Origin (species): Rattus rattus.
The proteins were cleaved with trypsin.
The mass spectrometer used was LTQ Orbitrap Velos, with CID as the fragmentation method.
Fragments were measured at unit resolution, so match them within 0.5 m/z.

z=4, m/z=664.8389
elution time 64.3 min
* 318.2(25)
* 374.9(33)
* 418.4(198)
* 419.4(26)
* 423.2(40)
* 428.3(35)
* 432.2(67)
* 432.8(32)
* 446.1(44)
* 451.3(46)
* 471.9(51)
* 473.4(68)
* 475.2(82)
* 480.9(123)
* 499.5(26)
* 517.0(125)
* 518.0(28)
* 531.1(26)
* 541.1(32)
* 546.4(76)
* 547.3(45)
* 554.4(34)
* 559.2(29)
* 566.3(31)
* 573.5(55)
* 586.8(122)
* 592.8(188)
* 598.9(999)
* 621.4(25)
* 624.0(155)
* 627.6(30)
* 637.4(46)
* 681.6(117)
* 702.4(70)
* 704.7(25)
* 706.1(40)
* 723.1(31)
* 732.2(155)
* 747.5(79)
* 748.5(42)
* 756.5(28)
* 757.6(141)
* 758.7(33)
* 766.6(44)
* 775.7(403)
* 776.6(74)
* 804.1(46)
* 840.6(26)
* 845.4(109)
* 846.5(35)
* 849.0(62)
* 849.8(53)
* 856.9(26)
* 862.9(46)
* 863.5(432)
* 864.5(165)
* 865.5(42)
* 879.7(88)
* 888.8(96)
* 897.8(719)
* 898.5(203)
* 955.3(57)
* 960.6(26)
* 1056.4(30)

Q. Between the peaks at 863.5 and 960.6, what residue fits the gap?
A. A gap of 97.1 fits proline (P), residue mass 97.1.

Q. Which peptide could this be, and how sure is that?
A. [+304.2054]-LGADSDPFSTDTLSSRPLSETR
Conf.: 0.99

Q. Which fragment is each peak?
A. 418.4 [b1]; 419.4 [b1 M+1]; 475.2 [y4-NH3 or b2]; 480.9 [b7²⁺]; 517.0 [y9²⁺]; 546.4 [b3]; 598.9 [y16³⁺]; 624.0 [y11²⁺]; 681.6 [y12²⁺]; 702.4 [y6]; 732.2 [y13²⁺]; 775.7 [y14²⁺]; 845.4 [b6-H2O]; 846.5 [b6-H2O M+1]; 849.0 [y15²⁺]; 863.5 [b6]; 864.5 [b6 M+1]; 897.8 [y16²⁺]; 960.6 [b7]